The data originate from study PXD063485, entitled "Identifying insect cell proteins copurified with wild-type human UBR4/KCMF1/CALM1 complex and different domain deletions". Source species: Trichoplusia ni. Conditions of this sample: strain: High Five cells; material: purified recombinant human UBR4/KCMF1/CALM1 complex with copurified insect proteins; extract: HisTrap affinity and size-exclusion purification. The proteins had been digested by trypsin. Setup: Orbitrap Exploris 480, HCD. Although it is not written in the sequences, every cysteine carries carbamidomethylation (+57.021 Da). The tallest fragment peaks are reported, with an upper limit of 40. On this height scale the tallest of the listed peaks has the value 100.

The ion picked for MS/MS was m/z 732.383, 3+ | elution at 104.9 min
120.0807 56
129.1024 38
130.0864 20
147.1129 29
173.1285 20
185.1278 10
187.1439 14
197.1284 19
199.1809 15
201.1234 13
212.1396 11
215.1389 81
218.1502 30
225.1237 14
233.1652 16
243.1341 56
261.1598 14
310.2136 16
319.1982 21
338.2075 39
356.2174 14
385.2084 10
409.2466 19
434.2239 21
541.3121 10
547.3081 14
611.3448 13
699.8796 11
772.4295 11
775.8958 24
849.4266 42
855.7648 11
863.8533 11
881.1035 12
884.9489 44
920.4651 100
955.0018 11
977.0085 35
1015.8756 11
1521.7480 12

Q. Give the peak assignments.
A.
* 147.1129 = y1+ +K
* 218.1502 = y2+ +A
* 319.1982 = y3+ +T
* 434.2239 = y4+ +D
* 547.3081 = y5+ +L
* 775.8958 = y13++
* 849.4266 = y14++ +F
* 884.9489 = y15++ +A
* 920.4651 = y16++ +A
* 977.0085 = y17++ +I
* 243.1341 = b2+ +EL
* 356.2174 = b3+ +I
* 129.1024 = y1-H2O+
* 130.0864 = y1-NH3+
* 201.1234 = y2-NH3+
* 225.1237 = b2-H2O+
* 338.2075 = b3-H2O+
* 409.2466 = b4-H2O+
* 215.1389 = a2+
* 185.1278 = int(IA)
* 120.0807 = immonium F

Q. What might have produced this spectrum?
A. ELIAAFNDRFTEQLLDTAK [almost certain]

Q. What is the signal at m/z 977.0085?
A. The signal at m/z 977.0085 corresponds to y17++, namely the last 17 residues (IAAFNDRFTEQLLDTAK), charge 2+.

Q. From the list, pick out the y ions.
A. y1, y2, y3, y4, y5, y13, y14, y15, y16 and y17.